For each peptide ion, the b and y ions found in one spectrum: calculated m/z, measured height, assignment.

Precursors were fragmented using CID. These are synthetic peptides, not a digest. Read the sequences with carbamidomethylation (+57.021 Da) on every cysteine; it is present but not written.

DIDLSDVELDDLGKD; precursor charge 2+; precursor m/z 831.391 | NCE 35
262.140, 4 y2
319.161, 30 y3
344.145, 34 b3
432.245, 18 y4
457.229, 22 b4
502.251, 2 y9^2+
544.261, 19 b5
547.272, 28 y5
603.280, 4 y11^2+
659.288, 24 b6
662.299, 56 y6
717.336, 16 y13^2+
758.357, 88 b7
764.872, 26 b14^2+
773.878, 9 y14^2+
775.383, 66 y7
887.399, 58 b8
904.426, 100 y8
1000.483, 55 b9
1003.494, 35 y9
1115.510, 29 b10
1118.521, 51 y10
1205.553, 97 y11
1230.537, 22 b11
1318.637, 16 y12
1343.621, 60 b12
1400.643, 25 b13
1433.664, 29 y13

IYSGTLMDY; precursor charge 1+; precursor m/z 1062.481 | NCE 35
364.187, 4 b3
428.149, 6 y3
522.256, 11 b5
541.233, 6 y4
635.340, 56 b6
642.280, 5 y5
699.302, 7 y6
766.380, 42 b7
786.334, 45 y7
881.407, 100 b8
949.397, 7 y8

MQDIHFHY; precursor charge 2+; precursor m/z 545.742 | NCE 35
182.081, 8 y1
260.106, 26 b2
302.137, 1 y4^2+
319.140, 18 y2
358.679, 4 y5^2+
375.133, 30 b3
416.193, 6 y6^2+
455.205, 69 b7^2+
466.208, 26 y3
480.222, 24 y7^2+
488.217, 8 b4
603.267, 36 y4
625.276, 22 b5
716.352, 21 y5
772.345, 13 b6
831.378, 100 y6
909.404, 17 b7
959.437, 11 y7

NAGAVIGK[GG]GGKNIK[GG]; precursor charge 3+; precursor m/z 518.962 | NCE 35
186.087, 12 b2
243.109, 6 b3
314.146, 8 b4
365.714, 3 y6^2+
374.240, 1 y2
413.214, 6 b5
486.783, 4 y7^2+
488.283, 1 y3
526.298, 1 b6
571.836, 49 y9^2+
621.370, 60 y10^2+
656.888, 30 y11^2+
673.399, 2 y5
685.399, 100 y12^2+
720.918, 11 y13^2+
730.421, 9 y6

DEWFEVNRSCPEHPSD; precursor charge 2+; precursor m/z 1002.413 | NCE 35
318.130, 12 y3
431.156, 4 b3
455.188, 5 y4
578.225, 2 b4
649.283, 2 y11^2+
662.275, 1 b10^2+
681.284, 22 y6
707.267, 5 b5
713.804, 3 y12^2+
775.322, 2 b12^2+
787.339, 7 y13^2+
806.336, 3 b6
841.315, 4 y7
843.852, 100 b13^2+
880.378, 23 y14^2+
892.378, 8 b14^2+
920.378, 1 b7
928.346, 10 y8
935.894, 28 b15^2+
944.900, 57 y15^2+
1076.480, 8 b8
1084.448, 5 y9
1163.512, 8 b9
1198.491, 9 y10
1297.559, 8 y11
1323.542, 38 b10
1420.595, 1 b11
1426.602, 3 y12
1549.638, 26 b12
1573.670, 2 y13
1686.697, 29 b13

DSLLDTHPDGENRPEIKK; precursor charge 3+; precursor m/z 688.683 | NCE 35
316.150, 14 b3
388.292, 6 y3
429.234, 7 b4
442.769, 16 y7^2+
497.727, 2 b9^2+
507.291, 3 y8^2+
526.238, 4 b10^2+
535.801, 25 y9^2+
544.261, 5 b5
590.759, 1 b11^2+
593.315, 2 y10^2+
614.387, 4 y5
641.841, 35 y11^2+
645.309, 14 b6
647.781, 4 b12^2+
710.371, 21 y12^2+
725.831, 3 b13^2+
760.894, 54 y13^2+
770.488, 1 y6
774.358, 3 b14^2+
782.368, 19 b7
818.408, 100 y14^2+
838.879, 22 b15^2+
874.950, 79 y15^2+
879.421, 2 b8
884.531, 2 y7
895.421, 13 b16^2+
931.492, 19 y16^2+
959.469, 97 b17^2+
975.008, 12 y17^2+
994.448, 16 b9
1070.595, 4 y9
1180.512, 6 b11
1185.622, 2 y10
1282.675, 4 y11

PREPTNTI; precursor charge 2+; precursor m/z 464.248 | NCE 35
233.150, 21 y2
254.161, 15 b2
347.193, 3 y3
348.177, 4 b6^2+
383.204, 15 b3
398.701, 100 b7^2+
545.293, 11 y5
581.304, 14 b5
674.336, 7 y6
695.347, 36 b6
796.395, 33 b7

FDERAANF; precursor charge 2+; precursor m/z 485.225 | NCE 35
166.086, 62 y1
263.103, 44 b2
280.129, 38 y2
345.664, 8 b6^2+
351.166, 6 y3
354.177, 3 y6^2+
392.145, 5 b3
402.685, 100 b7^2+
411.691, 54 y7^2+
422.203, 8 y4
548.246, 10 b4
578.305, 6 y5
619.283, 11 b5
690.321, 60 b6
707.347, 32 y6
804.363, 95 b7
822.374, 11 y7